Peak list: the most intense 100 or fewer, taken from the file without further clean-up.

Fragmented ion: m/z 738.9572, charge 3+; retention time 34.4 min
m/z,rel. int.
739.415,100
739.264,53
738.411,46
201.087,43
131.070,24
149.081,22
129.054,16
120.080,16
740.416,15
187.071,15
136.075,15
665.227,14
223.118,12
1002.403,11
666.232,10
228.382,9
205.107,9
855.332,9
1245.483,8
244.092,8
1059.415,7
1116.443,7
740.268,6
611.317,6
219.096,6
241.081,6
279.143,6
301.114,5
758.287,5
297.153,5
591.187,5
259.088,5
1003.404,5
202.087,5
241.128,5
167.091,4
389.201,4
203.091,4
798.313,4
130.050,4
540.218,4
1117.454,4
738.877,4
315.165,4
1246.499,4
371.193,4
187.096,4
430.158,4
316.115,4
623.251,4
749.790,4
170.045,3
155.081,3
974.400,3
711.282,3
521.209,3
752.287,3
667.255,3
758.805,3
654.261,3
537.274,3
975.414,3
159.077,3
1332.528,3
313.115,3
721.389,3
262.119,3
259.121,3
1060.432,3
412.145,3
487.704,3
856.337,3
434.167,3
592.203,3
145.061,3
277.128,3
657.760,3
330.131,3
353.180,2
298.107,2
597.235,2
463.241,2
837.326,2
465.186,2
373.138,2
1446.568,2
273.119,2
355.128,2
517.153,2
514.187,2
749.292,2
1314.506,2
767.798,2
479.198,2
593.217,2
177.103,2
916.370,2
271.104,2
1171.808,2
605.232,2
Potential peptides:
1. GGSGGSHGGGSGFGGESGGSYGGGEEA (prob. 99%)
Modifications: none
Elemental formula: C87H123N29O40
Precursor error: +0.7 ppm
Share of listed intensity explained: 28%
Backbone bonds with an ion: 13 of 26
Protein: Keratin, type I cytoskeletal 9 (KRT9, P35527)
Location: 580-606
Organism: Homo sapiens
Precursor neutral mass: 2213.850 Da
Peak labels:
y2: 219.096
b7: 540.218
b8: 597.235
b9: 654.261
b10: 711.282
b11: 798.313
b12: 855.332
b13: 1002.403
b14: 1059.415
b15: 1116.443
b16: 1245.483
b16^2: 623.251
b17: 1332.528
b19: 1446.568
y2-18: 201.087
y3-18: 330.131
b12-18: 837.326
b14-18^2: 521.209
b17-18: 1314.506
b17-18^2: 657.760
b20-18^2: 758.287
GGE internal: 244.092
GFG internal: 262.119
GGGE internal: 301.114
GEE internal: 316.115
GGEE internal: 373.138
imm F: 120.080
imm Y: 136.075
y2-18 M+1: 202.087
b12 M+1: 856.337
b13 M+1: 1003.404
b15 M+1: 1117.454

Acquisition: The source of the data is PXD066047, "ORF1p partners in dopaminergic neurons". Organisms in this study: Homo sapiens and Mus musculus. Sample details: material: differentiated dopaminergic neurons. Peptides were produced with trypsin as the protease. These are HCD spectra acquired on Orbitrap Exploris 480.